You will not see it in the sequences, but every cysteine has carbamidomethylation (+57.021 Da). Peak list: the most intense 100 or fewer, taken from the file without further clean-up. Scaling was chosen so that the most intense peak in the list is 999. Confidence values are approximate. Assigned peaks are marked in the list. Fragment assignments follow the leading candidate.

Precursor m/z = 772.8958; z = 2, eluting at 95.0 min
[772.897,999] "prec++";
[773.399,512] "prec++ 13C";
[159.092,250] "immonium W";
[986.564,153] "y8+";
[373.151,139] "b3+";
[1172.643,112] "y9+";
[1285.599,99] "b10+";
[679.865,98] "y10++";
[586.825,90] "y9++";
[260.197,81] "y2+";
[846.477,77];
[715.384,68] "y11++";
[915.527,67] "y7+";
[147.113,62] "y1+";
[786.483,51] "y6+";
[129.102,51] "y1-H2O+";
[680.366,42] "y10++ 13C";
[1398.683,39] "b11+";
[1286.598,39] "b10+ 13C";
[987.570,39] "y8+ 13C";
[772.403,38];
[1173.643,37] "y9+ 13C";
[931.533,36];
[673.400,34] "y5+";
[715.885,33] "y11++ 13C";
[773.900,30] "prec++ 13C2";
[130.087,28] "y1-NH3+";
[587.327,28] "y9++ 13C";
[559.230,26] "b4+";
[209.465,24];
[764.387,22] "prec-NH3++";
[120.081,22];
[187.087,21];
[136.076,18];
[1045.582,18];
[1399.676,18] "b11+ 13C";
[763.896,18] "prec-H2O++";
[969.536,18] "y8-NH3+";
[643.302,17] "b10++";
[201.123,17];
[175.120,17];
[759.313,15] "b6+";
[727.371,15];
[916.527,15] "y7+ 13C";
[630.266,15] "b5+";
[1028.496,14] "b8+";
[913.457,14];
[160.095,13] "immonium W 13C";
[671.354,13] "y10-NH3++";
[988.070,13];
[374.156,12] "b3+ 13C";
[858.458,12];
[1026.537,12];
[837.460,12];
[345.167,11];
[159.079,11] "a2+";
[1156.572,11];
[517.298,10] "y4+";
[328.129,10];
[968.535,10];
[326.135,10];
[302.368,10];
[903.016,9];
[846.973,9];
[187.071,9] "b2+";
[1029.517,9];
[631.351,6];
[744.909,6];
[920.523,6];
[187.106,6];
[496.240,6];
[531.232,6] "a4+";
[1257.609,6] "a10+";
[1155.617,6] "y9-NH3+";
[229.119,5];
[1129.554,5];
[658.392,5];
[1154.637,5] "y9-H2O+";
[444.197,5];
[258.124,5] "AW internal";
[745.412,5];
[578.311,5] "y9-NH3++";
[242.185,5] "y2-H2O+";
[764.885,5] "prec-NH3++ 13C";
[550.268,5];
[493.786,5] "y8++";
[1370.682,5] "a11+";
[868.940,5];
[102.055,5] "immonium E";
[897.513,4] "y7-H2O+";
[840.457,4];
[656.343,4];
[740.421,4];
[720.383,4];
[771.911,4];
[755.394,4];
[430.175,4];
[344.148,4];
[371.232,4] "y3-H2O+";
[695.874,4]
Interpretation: DAWWAEIRQEIK
Est. probability: 99%
Modifications: none
Formula: C71H105N19O20
Theoretical neutral mass: 1543.7783 Da
Backbone bonds with an ion: 10 of 11
Protein match: C2 domain-containing protein 5 (C2CD5, Q86YS7)
Observed mass: 1543.777 Da
Order taken from the database: Q9-E10

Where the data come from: The specimen is from Homo sapiens. Sample details: material: cultured breast cancer cells. Digestion of the proteins employed trypsin. Peptides were fragmented with HCD.